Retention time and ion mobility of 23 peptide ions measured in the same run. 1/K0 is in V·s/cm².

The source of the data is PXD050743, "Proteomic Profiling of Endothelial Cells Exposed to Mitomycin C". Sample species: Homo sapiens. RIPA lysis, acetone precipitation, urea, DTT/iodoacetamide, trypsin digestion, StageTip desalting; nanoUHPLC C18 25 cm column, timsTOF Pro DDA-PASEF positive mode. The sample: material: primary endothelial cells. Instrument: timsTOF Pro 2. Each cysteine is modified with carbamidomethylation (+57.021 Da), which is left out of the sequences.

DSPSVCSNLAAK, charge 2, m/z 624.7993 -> 1/K0 0.926, RT 14.4 min
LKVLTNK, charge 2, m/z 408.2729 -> 1/K0 0.775, RT 9.9 min
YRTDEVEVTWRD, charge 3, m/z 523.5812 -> 1/K0 0.769, RT 23.9 min
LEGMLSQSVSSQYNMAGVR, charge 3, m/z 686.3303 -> 1/K0 0.945, RT 37.3 min
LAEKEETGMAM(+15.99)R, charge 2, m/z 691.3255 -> 1/K0 0.986, RT 7.9 min
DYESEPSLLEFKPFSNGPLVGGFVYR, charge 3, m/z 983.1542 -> 1/K0 1.040, RT 61.0 min
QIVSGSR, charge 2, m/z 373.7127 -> 1/K0 0.735, RT 6.6 min
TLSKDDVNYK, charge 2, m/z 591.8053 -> 1/K0 0.944, RT 9.2 min
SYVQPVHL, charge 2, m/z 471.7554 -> 1/K0 0.814, RT 27.8 min
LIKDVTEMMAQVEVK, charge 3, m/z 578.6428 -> 1/K0 0.825, RT 45.3 min
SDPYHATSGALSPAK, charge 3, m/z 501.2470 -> 1/K0 0.812, RT 14.4 min
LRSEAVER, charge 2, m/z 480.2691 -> 1/K0 0.852, RT 6.5 min
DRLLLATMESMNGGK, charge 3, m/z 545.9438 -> 1/K0 0.857, RT 39.1 min
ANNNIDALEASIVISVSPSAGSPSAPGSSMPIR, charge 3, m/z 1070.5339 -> 1/K0 1.132, RT 57.6 min
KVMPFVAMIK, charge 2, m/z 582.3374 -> 1/K0 0.917, RT 39.9 min
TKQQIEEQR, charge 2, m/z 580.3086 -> 1/K0 0.897, RT 5.7 min
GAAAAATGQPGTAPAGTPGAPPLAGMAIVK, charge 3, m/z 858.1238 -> 1/K0 1.112, RT 44.8 min
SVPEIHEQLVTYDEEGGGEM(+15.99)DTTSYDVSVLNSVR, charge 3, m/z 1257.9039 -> 1/K0 1.134, RT 47.3 min
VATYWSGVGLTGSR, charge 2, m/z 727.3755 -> 1/K0 1.012, RT 36.2 min
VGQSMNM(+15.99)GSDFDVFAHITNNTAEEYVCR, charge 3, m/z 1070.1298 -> 1/K0 1.051, RT 50.9 min
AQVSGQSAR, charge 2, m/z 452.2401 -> 1/K0 0.781, RT 4.3 min
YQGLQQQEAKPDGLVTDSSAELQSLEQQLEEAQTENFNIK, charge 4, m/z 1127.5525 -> 1/K0 1.173, RT 60.0 min
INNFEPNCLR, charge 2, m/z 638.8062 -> 1/K0 0.926, RT 22.8 min